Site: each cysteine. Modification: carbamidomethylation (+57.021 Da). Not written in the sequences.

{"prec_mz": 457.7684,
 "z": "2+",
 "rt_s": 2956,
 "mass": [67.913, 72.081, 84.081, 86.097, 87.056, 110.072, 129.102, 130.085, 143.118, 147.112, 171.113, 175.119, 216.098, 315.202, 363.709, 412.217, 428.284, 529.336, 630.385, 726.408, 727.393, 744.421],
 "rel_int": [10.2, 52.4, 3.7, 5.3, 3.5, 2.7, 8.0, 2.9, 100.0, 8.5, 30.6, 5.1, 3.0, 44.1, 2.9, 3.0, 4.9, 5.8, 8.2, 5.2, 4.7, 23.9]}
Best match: AVNTTLPAK
Probability correct: 99%
Also possible: -
Elemental formula: C40H71N11O13 | Calculated mass: 913.5233 Da | Error: -1.1 ppm | Share of listed intensity explained: 94% | Bonds covered: 6 of 8 | Protein: D-alanyl-D-alanine carboxypeptidase (dacB, Q88L37) | Location: 10-18 | Measured neutral mass: 913.522 Da | Cleavage: one end was not made by the enzyme
Peak annotations: V immonium at 72.08; K-NH3 immonium at 84.08; L/I immonium at 86.10; N immonium at 87.06; y1-H2O at 129.10; y1-NH3 at 130.09; a2 at 143.12; y1 at 147.11; b2 at 171.11; NT internal at 216.10; y3 at 315.20; y7-H2O++ at 363.71; y4 at 428.28; y5 at 529.34; y6 at 630.39; y7-H2O at 726.41; y7-NH3 at 727.39; y7 at 744.42

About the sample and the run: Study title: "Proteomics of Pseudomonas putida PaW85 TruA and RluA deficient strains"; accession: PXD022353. Derived from Pseudomonas putida KT2440. Experimental condition: strain: PaW85 (KT2440 isogenic); material: whole cells; genotype: truA deletion; medium: M9 glucose + casamino acids; time: mid-log phase. Digestion was done with trypsin. The mass spectrometer used for acquisition was LTQ Orbitrap XL.